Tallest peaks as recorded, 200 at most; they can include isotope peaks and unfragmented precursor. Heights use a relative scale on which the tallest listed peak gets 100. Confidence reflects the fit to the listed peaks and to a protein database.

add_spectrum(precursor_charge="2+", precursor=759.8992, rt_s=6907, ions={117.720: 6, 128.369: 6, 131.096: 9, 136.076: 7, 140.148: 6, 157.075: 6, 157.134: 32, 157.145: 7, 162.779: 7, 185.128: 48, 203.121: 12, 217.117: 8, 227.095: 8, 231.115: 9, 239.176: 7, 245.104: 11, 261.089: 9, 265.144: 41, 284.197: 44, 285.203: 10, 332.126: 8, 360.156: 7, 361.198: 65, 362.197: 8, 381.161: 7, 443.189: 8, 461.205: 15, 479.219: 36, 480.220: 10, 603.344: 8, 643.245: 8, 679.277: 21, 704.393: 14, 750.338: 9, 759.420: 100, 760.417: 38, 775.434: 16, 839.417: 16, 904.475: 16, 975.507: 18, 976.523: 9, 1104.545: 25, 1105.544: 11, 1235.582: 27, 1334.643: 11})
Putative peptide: ALVMEAEATSQLQK (99%)
PTMs: none
Chemical formula: C64H111N17O23S
Share of listed intensity explained: 40%
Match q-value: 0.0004
Protein: Alanine--tRNA ligase (LOC112278428, A0A2K1IB12)
Position in protein: 487-500
Taxon: Physcomitrium patens
Neutral mass: 1517.784 Da
Order not shown by the fragments: A1-L2, S10-K14
Ions assigned:
* 185.128 = b2
* 284.197 = b3
* 157.134 = a2
* 1235.582 = y11
* 1104.545 = y10
* 975.507 = y9
* 904.475 = y8
* 775.434 = y7
* 704.393 = y6
* 203.121 = internal-VM-CO
* 1105.544 = y10 isotope
* 1334.643 = y12
* 285.203 = b3 isotope
* 261.089 = internal-ME
* 231.115 = internal-VM
* 603.344 = y5
* 332.126 = internal-MEA
* 360.156 = internal-VME

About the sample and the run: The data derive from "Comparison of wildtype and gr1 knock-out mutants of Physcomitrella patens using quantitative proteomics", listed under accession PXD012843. The sample was sourced from Physcomitrium patens. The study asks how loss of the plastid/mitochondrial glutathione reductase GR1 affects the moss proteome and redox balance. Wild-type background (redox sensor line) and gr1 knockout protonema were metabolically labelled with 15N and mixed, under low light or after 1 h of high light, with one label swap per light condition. Sample details: material: protonema; treatment: low light; mixed genotypes: wild type background (plastid roGFP2 sensor line) and gr1 knockout. Protease for the digest: trypsin. How were the spectra acquired? On Q Exactive, using HCD.